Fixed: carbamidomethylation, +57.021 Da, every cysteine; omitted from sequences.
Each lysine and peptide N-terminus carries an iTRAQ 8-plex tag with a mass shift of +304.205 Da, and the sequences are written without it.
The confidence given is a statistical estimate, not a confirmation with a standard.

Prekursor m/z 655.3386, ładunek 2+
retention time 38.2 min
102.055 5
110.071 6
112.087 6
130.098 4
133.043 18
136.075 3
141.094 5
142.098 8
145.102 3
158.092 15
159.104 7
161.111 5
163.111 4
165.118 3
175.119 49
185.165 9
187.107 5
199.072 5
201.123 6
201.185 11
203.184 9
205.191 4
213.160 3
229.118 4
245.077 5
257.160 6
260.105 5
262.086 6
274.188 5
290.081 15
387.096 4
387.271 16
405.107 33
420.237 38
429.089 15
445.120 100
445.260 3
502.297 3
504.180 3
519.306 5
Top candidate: DVCEDLVR - 0.99
Theoretical neutral mass: 1308.6651 Da
Error: -1.8 ppm
Explained intensity: 45%
Bond coverage: 6 of 7
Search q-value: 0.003
Source protein: DNA-directed RNA polymerase subunit beta (Polr3b, A0ABK0L8N3)
Location: 971-978
Measured neutral mass: 1308.663 Da
Annotation: 175.119 -> y1, 274.188 -> y2, 387.271 -> y3, 502.297 -> y4, 420.237 -> b1, 519.306 -> b2, 158.092 -> y1-NH3, 257.160 -> y2-NH3, 387.096 -> int CED-H2O, 405.107 -> int CED, 504.180 -> int VCED, 102.055 -> immonium E, 112.087 -> immonium R-NH3, 133.043 -> immonium C(cam)

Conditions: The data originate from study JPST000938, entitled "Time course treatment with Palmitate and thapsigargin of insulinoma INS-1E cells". The sample was taken from Rattus rattus. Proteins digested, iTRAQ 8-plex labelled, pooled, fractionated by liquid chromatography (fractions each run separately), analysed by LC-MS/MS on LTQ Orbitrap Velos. The sample: material: INS-1E insulinoma cells; strain: INS-1E. Peptides were generated by digestion with trypsin. The spectra come from LTQ Orbitrap Velos, and fragmentation was by HCD.